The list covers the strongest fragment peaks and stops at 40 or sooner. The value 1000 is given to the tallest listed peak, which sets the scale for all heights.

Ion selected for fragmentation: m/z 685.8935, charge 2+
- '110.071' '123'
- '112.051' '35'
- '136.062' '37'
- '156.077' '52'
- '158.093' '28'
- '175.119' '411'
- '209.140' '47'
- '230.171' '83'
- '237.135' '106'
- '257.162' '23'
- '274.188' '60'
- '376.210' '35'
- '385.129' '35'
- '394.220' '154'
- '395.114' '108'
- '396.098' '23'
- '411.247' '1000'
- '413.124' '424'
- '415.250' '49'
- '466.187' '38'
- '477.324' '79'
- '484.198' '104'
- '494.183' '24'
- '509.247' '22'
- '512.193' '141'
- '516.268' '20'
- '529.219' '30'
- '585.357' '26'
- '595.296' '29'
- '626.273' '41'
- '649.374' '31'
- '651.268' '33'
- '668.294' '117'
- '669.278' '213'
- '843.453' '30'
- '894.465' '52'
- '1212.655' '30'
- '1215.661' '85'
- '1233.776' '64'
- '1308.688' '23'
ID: [TMT6plex]-GQLGHGDTK[TMT6plex]
Match confidence: probable, 90%
Competing matches: none
PTMs: a TMT 6/10/11-plex tag on the N-terminus and a TMT 6/10/11-plex tag on K9
Share of listed intensity explained: 12%
Cleavages seen: 5 of 8
Annotation: 477.32 is y2+, 649.37 is y4+, 843.45 is y6+, 415.25 is b2+, 585.36 is b4+, 894.47 is b7+, 110.07 is imm(H), 230.17 is tag ion

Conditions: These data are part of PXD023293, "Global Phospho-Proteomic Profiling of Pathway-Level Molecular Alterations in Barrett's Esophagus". organism=Homo sapiens. Digested with trypsin. The data come from Q Exactive HF-X. Fragment peaks have been charge-reduced to 1+ wherever their charge could be determined.